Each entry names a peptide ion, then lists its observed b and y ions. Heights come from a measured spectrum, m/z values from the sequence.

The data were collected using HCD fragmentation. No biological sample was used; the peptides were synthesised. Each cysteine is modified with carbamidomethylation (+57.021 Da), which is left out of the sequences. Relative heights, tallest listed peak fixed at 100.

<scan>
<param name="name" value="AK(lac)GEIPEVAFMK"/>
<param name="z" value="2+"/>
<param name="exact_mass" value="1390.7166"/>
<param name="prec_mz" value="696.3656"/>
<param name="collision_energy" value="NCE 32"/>
<mz_values>821.423 1120.571 272.160 147.113 458.225 425.222 496.259 934.507 329.182 1063.549 532.278 660.847 278.153 595.327 797.404 334.684 571.309 668.361 467.757 623.313 724.370</mz_values>
<intensity_values>100 89 84 31 28 27 27 26 24 24 12 11 10 7 5 5 4 3 2 2 2</intensity_values>
<ann>"y7" "y10" "b2" "y1" "b4" "y3" "y4" "y8" "b3" "y9" "y9^2" "y11^2" "y2" "y5" "b7" "b6^2" "b5" "b6" "y8^2" "b11^2" "y6"</ann>
</scan>

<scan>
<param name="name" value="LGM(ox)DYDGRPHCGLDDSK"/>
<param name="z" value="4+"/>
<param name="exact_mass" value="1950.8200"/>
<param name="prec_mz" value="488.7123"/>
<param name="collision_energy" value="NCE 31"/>
<mz_values>234.145 147.113 171.113 349.172 613.586 464.199 634.304 462.698 577.283 433.175 311.136 621.288 760.333 579.753 711.265 318.148 924.388 459.189</mz_values>
<intensity_values>100 54 21 17 11 9 8 8 6 4 3 3 2 2 2 1 1 1</intensity_values>
<ann>"y2" "y1" "b2" "y3" "y16^3" "y4" "y6" "b8^2" "y5" "b4" "y8^3" "y11^2" "y13^2" "b10^2" "b6" "b3" "b8" "b12^3"</ann>
</scan>

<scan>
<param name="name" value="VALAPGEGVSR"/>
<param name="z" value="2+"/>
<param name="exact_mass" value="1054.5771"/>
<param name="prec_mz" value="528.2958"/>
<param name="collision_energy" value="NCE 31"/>
<mz_values>701.358 351.182 175.119 171.113 772.395 885.479 284.197 604.305 418.241 355.234 956.516</mz_values>
<intensity_values>100 53 41 40 28 25 23 15 12 6 3</intensity_values>
<ann>"y7" "y7^2" "y1" "b2" "y8" "y9" "b3" "y6" "y4" "b4" "y10"</ann>
</scan>

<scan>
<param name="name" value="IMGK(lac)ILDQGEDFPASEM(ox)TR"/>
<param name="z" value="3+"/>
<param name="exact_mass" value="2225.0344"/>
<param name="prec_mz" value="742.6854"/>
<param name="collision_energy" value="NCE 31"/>
<mz_values>807.367 404.187 502.269 615.353 245.132 710.314 639.277 175.119 954.435 1028.544 477.721 1272.614 423.202 552.245 628.267 276.167 843.464 728.438 302.153 1069.462 1255.526 692.296 971.523 636.811 579.297 212.105 1198.505 806.351 1157.587 1611.696 1587.772</mz_values>
<intensity_values>100 76 33 32 30 29 29 27 18 12 12 10 10 10 10 9 9 9 8 7 4 3 3 3 2 2 2 2 1 1 1</intensity_values>
<ann>"y7" "y7^2" "b4" "b5" "b2" "y6" "y5" "y1" "y8" "b9" "y8^2" "b11" "y3" "y4" "y11^2" "y2" "b7" "b6" "b3" "y9" "y11" "y12^2" "b8" "b11^2" "b10^2" "y3^2" "y10" "y14^2" "b10" "y14" "b14"</ann>
</scan>

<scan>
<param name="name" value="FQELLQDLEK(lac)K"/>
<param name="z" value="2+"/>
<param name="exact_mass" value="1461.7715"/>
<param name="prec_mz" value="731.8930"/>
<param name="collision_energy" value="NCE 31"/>
<mz_values>276.134 945.525 405.177 1187.652 347.229 147.113 832.441 1058.609 704.383 589.356 518.261 476.271 631.345 1116.557 658.359 987.515 759.404 658.840 1315.710 594.330 874.430</mz_values>
<intensity_values>100 61 59 55 46 36 34 33 27 23 20 18 8 7 3 2 2 1 1 1 1</intensity_values>
<ann>"b2" "y7" "b3" "y9" "y2" "y1" "y6" "y8" "y5" "y4" "b4" "y3" "b5" "b9" "y10^2" "b8" "b6" "b10^2" "y10" "y9^2" "b7"</ann>
</scan>

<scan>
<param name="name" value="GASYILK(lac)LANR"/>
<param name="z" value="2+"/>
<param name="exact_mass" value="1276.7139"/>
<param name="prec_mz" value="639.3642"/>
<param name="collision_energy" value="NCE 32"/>
<mz_values>786.483 673.399 899.567 473.283 360.199 289.162 175.119 216.098 129.066 379.161 492.245 1062.631 1149.663 393.745 450.287 805.445 605.329 337.203 918.529 531.819 989.567 575.335</mz_values>
<intensity_values>100 58 53 41 29 23 19 18 13 13 10 10 5 4 3 2 2 2 1 1 1 1</intensity_values>
<ann>"y6" "y5" "y7" "y4" "y3" "y2" "y1" "b3" "b2" "b4" "b5" "y8" "y9" "y6^2" "y7^2" "b7" "b6" "y5^2" "b8" "y8^2" "b9" "y9^2"</ann>
</scan>

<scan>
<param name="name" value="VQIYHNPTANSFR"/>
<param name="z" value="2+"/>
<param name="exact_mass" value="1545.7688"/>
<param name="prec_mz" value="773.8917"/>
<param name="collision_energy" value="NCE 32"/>
<mz_values>792.400 228.134 906.443 341.218 1043.502 522.255 1206.565 755.383 1319.649 641.341 660.328 175.119 603.786 523.262 724.357 504.282 695.347 409.219 594.299 322.187 453.725 852.436 396.704 1024.521 1372.664 1225.596 953.484 1447.708</mz_values>
<intensity_values>100 95 55 51 44 23 23 17 15 14 13 10 9 5 5 4 4 4 3 2 1 1 1 1 1 1 1 1</intensity_values>
<ann>"y7" "b2" "y8" "b3" "y9" "y9^2" "y10" "b6" "y11" "b5" "y11^2" "y1" "y10^2" "y4" "y12^2" "b4" "y6" "y3" "y5" "y2" "y8^2" "b7" "y7^2" "b9" "b12" "b11" "b8" "y12"</ann>
</scan>

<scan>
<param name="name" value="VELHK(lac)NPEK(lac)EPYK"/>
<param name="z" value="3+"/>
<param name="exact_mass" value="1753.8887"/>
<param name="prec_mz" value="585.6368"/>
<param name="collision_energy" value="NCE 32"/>
<mz_values>481.745 407.229 736.388 793.420 147.113 962.483 536.271 229.118 865.430 707.354 1076.526 310.176 397.214 679.377 828.417 510.261 479.261 368.697 1276.642 890.473 240.134 433.219 445.740 1019.516</mz_values>
<intensity_values>100 83 70 54 51 42 41 40 26 19 18 17 16 12 12 9 8 6 5 4 3 3 2 2</intensity_values>
<ann>"y7^2" "y3" "y5" "b6" "y1" "y7" "y4" "b2" "y6" "y10^2" "y8" "y2" "b6^2" "b5" "y12^2" "b8^2" "b4" "y5^2" "y9" "b7" "b4^2" "y6^2" "b7^2" "b8"</ann>
</scan>

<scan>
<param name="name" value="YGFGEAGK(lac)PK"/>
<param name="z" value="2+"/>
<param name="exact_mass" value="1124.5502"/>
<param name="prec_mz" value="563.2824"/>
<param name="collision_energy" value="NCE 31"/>
<mz_values>758.404 244.166 221.092 572.340 962.494 501.303 701.383 905.473 444.282 147.113 368.160 425.182 453.240 625.262 490.230 379.706 882.399 481.751 979.452</mz_values>
<intensity_values>100 80 58 56 51 30 27 25 10 8 8 7 7 2 1 1 1 1 1</intensity_values>
<ann>"y7" "y2" "b2" "y5" "y9" "y4" "y6" "y8" "y3" "y1" "b3" "b4" "y8^2" "b6" "b9^2" "y7^2" "b8" "y9^2" "b9"</ann>
</scan>

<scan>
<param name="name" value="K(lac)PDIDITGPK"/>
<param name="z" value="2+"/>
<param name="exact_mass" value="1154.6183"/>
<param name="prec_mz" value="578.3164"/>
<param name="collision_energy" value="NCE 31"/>
<mz_values>955.509 478.258 858.457 743.430 147.113 301.187 298.176 413.203 244.166 402.235 630.346 912.467 515.319 641.314 526.287 429.732</mz_values>
<intensity_values>100 46 30 24 19 18 15 15 11 11 11 9 9 7 4 1</intensity_values>
<ann>"y9" "y9^2" "y8" "y7" "y1" "y3" "b2" "b3" "y2" "y4" "y6" "b8" "y5" "b5" "b4" "y8^2"</ann>
</scan>

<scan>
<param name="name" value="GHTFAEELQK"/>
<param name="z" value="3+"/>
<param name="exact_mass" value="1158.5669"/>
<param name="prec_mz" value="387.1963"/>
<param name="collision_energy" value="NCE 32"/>
<mz_values>517.298 388.255 514.241 443.204 443.209 147.113 195.088 296.135 646.341 643.283 275.171 772.326 322.145 194.631 386.667 257.624 717.378 507.238 864.446 885.410</mz_values>
<intensity_values>100 81 73 65 65 64 63 56 40 34 24 21 8 7 7 3 2 2 1 1</intensity_values>
<ann>"y4" "y3" "b5" "b4" "b8^2" "y1" "b2" "b3" "y5" "b6" "y2" "b7" "b6^2" "y3^2" "b7^2" "b5^2" "y6" "b9^2" "y7" "b8"</ann>
</scan>

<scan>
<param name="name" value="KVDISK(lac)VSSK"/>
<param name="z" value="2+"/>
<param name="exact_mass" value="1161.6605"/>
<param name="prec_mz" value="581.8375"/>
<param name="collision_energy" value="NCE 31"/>
<mz_values>935.504 1034.573 707.393 321.177 147.113 820.477 234.145 228.171 343.198 620.361 420.245 842.498 1016.562 743.430 929.530 543.314 465.269 421.753 272.160 354.200</mz_values>
<intensity_values>100 51 37 33 22 21 20 19 15 13 10 9 5 4 3 2 1 1 1 1</intensity_values>
<ann>"y8" "y9" "y6" "y3" "y1" "y7" "y2" "b2" "b3" "y5" "y4" "b7" "b9" "b6" "b8" "b5" "b8^2" "b7^2" "b5^2" "y6^2"</ann>
</scan>